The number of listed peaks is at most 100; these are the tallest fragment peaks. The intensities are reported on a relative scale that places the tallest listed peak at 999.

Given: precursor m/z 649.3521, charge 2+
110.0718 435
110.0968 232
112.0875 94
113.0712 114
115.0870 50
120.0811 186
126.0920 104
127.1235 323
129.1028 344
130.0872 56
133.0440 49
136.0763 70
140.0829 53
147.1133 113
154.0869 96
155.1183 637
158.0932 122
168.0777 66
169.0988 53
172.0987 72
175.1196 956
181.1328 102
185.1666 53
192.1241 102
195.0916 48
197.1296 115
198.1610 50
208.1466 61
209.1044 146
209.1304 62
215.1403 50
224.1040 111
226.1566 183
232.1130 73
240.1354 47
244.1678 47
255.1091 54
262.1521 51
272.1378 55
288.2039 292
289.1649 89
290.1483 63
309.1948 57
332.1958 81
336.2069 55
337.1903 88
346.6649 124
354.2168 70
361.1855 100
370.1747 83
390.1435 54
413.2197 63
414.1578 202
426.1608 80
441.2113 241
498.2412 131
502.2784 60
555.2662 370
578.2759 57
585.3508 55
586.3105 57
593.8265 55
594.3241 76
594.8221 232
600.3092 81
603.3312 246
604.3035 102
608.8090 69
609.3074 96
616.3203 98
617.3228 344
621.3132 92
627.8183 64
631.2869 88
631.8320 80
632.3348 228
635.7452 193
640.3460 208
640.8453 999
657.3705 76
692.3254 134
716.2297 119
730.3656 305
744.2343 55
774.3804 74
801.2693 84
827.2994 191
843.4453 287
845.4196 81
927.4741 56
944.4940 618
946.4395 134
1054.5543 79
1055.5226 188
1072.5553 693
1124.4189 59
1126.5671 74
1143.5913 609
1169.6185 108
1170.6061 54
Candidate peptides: {"[+26.0157]-KAQTLNNNVNR": "highly likely"}
PTMs: an acetaldehyde adduct on the N-terminus
Calculated monoisotopic mass: 1296.6898 Da
Share of listed intensity explained: 47%
Cleavages seen: 9 of 10
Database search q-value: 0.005
Protein: Laminin subunit alpha-3 (LAMA3, Q16787)
Taxon: Homo sapiens
Neutral mass: 1296.690 Da
Order not fixed by the main ion series: N8-V9
Fragment matches: {"175.12": "y1", "289.16": "y2", "502.28": "y4", "616.32": "y5", "730.37": "y6", "843.45": "y7", "944.49": "y8", "1072.56": "y9", "1143.59": "y10", "155.12": "b1", "226.16": "b2", "354.22": "b3", "158.09": "y1-NH3", "272.14": "y2-NH3", "927.47": "y8-NH3", "1054.55": "y9-H2O", "1055.52": "y9-NH3", "1126.57": "y10-NH3", "208.15": "b2-H2O", "209.13": "b2-NH3", "336.21": "b3-H2O", "337.19": "b3-NH3", "127.12": "a1", "198.16": "a2", "640.35": "prec-H2O(2+)", "640.85": "prec-NH3(2+)", "197.13": "internal TL-H2O", "215.14": "internal TL", "112.09": "imm R-NH3"}

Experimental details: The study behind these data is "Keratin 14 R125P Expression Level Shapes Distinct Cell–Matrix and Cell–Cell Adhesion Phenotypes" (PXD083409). The biological material was derived from Homo sapiens. Cells grown 72 h, crosslinked with DTBP, lysed in RIPA, cell bodies washed off, adhesion complexes scraped, acetone-precipitated, in-gel trypsin digested; nanoLC-MS/MS (UltiMate 3000, Q Exactive HF, 60 min gradient), Mascot/Scaffold spectral counting. Conditions of this sample: material: integrin adhesion complexes from keratinocytes; time: 72 h culture; extract: DTBP-crosslinked integrin adhesion complex isolation, in-gel trypsin digestion. The digest was prepared with trypsin. These spectra were measured on Q Exactive HF.